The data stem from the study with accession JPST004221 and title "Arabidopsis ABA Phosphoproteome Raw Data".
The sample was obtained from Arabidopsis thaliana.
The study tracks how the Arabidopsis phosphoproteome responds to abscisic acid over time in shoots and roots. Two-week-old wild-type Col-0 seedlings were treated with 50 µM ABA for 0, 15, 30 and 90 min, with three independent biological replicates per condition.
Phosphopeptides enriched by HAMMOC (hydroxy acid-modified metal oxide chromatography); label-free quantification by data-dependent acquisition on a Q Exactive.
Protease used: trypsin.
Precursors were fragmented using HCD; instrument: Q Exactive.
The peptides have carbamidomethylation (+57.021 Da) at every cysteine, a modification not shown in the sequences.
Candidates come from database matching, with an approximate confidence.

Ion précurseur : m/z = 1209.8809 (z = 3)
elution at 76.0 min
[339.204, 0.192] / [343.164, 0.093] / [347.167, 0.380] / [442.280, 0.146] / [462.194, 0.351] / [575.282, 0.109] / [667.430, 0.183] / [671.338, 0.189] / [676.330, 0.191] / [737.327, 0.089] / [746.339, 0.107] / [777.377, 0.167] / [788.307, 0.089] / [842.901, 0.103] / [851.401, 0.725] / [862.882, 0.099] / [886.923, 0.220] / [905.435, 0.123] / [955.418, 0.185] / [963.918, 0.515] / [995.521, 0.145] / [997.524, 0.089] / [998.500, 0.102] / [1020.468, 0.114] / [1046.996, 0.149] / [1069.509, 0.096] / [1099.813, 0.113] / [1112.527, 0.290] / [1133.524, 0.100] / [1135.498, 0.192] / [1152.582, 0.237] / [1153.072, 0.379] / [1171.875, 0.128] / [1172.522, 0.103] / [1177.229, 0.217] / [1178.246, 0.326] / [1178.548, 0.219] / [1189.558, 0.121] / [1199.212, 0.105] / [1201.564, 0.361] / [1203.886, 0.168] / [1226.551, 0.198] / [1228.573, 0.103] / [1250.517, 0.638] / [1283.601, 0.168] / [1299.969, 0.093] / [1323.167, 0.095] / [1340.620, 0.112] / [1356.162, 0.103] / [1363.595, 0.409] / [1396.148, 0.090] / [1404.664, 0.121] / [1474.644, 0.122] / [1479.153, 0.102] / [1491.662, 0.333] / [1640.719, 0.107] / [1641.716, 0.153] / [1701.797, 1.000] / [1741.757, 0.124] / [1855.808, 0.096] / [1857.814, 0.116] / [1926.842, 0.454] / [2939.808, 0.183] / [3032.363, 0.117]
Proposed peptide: KPATTGDGPGIDDDNDATNAPIQIDDDQTTIDGDR
Confidence: 99%
Modified residues: none
Theoretical neutral mass: 3626.6092 Da
Intensity explained: 62%
Bonds covered: 18 of 34
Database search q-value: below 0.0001
Observed mass: 3626.621 Da
Residues whose order the peaks leave open: K1-D7, G8-I11, N15-A17, P21-I22, G33-R35
Ions assigned: y15 (1701.797), y15^2 (851.401), y11 (1250.517), b20^2 (963.918), b20 (1926.842), y12 (1363.595), y3 (347.167), y4 (462.194), y13 (1491.662), y16^2 (886.923), y10 (1135.498), internal PIQ (339.204), y6 (676.330), b7 (671.338), b20-NH3^2 (955.418), prec-H2O^3 (1203.886), y7 (777.377), b17 iso1 (1641.716), b11 (995.521), b18 (1741.757), y8 (905.435), y13-NH3 (1474.644), b24^2 (1189.558), y9 (1020.468), b14 (1340.620), y5 (575.282), b17 (1640.719), y13^2 (746.339), y15-NH3^2 (842.901), y28^2 (1479.153), b18-NH3^2 (862.882), b19 (1855.808), y13-H2O^2 (737.327)